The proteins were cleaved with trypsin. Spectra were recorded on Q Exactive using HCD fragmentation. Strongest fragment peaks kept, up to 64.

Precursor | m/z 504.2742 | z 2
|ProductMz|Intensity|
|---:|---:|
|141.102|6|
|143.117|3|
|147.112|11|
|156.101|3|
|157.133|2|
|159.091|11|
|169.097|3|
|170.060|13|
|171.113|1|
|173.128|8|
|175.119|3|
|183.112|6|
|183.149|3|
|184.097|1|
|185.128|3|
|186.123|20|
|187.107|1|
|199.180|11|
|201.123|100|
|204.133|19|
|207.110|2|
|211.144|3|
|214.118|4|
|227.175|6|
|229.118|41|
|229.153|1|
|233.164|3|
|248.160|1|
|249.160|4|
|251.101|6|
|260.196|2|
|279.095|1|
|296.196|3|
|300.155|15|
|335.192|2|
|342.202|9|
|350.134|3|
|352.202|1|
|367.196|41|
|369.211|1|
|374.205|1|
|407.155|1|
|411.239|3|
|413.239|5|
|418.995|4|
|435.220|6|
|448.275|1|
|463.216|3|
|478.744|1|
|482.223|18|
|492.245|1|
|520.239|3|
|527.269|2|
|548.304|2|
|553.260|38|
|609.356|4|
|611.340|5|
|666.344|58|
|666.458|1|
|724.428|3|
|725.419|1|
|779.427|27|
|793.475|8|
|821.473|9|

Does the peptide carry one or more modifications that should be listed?
No modification to report.

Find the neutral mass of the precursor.
1006.534 Da, which is the difference m/z − 1.00728 multiplied by 2.

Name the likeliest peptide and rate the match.
DLILADYGK
Reliability: 99%

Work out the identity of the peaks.
y1 (147.112) | internal LA-CO (157.133) | internal LA (185.128) | y2-H2O (186.123) | y2-NH3 (187.107) | internal LI-CO (199.180) | a2 (201.123) | y2 (204.133) | internal LI (227.175) | b2 (229.118) | internal DY-CO (251.101) | internal DY (279.095) | internal LAD (300.155) | b3 (342.202) | internal ADY (350.134) | y3 (367.196) | internal ADYG (407.155) | internal ILAD (413.239) | internal LADY (463.216) | y4 (482.223) | y5 (553.260) | y6 (666.344) | y7 (779.427)

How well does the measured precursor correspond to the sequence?
The calculated m/z equals 504.2740; accordingly, the error equals +0.3 ppm.

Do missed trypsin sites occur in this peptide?
No missed cleavages.

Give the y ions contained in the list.
y1, y2, y3, y4, y5, y6 and y7.